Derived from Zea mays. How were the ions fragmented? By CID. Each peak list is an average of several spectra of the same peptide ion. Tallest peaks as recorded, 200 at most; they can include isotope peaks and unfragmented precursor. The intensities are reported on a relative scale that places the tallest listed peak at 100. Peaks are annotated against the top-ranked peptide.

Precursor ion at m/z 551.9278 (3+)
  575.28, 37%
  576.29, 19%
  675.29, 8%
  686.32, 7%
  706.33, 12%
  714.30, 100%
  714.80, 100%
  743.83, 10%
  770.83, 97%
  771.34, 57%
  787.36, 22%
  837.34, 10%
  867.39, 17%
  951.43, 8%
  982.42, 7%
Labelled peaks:
575.28  y4
576.29  y4 iso1
686.32  y5-H2O
714.30  y10 2+
714.80  y10 2+ iso1
770.83  y11 2+
771.34  y11 2+ iso1
787.36  b6
867.39  y6
982.42  y7
Hits:
- LLC(cam)REDYEDVWR (fairly high, 90%)
Chemical formula: C72H108N20O23S
Share of listed intensity explained: 91%